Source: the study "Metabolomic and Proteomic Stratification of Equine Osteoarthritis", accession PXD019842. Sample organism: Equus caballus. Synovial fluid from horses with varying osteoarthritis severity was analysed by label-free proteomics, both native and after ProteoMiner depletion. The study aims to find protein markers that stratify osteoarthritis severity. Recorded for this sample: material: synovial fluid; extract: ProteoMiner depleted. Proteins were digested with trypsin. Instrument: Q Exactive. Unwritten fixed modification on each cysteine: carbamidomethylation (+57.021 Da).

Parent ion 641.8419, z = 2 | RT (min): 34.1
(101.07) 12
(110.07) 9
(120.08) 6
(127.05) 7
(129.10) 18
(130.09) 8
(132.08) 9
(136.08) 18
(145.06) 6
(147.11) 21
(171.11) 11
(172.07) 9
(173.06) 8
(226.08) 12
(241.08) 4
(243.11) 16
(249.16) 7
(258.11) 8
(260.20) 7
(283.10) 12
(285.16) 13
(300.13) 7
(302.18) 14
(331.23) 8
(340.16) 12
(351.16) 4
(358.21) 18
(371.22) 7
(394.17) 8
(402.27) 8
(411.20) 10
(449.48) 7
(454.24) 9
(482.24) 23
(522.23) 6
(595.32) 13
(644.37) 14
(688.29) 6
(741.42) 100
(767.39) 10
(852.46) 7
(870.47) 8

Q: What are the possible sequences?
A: LGNQEPGGQAALK (prob. 99%)

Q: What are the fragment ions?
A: immonium Q at 101.07; y1-H2O at 129.10; y1-NH3 at 130.09; y1 at 147.11; b2 at 171.11; int(GN) at 172.07; int(NQ) at 243.11; int(QE) at 258.11; y2 at 260.20; b3 at 285.16; int(GNQ) at 300.13; y3 at 331.23; int(PGGQ) at 340.16; y8^2 at 371.22; y4 at 402.27; int(PGGQA) at 411.20; int(PGGQAA) at 482.24; y7 at 644.37; y8 at 741.42; y9-H2O at 852.46; y9 at 870.47

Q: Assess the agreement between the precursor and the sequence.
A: Calculated m/z 641.8411 implies an error of +1.2 ppm.